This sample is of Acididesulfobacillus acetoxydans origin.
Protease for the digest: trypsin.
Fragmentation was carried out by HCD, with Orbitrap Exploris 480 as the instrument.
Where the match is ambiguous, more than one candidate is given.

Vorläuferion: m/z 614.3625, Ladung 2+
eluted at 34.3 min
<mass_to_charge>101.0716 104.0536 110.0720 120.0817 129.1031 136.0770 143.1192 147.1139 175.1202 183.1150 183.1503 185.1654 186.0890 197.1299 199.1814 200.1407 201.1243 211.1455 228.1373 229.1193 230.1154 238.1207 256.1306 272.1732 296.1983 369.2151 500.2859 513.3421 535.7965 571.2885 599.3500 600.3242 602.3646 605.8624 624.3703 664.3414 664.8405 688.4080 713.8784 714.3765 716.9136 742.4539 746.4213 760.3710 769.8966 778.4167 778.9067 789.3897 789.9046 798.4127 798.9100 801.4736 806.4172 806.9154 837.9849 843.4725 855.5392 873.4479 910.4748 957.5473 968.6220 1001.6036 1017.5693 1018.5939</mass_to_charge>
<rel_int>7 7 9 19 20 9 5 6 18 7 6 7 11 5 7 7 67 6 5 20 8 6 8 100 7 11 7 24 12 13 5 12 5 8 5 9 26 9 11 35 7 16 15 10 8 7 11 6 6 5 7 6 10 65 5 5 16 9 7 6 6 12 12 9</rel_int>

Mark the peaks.
* 175.12 = y1 +R
* 272.17 = y2 +P
* 500.29 = y4 +ID
* 599.35 = y5 +V
* 746.42 = y6 +F
* 1017.57 = y9 +SAL
* 211.15 = b2 +LP
* 369.22 = b4 +SA
* 183.15 = a2
* 238.12 = int(PSA-H2O)
* 256.13 = int(PSA)
* 120.08 = F immonium

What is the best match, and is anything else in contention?
#1 LPSALFVIDPR [0.99]
Probably mixed in: FGNIEQALIITQPVVAK, charge 3, m/z 614.36; its peaks: y1 147.11, y5 513.34, y7 742.45, b7 760.37, y8 855.54, b8 873.45, y9 968.62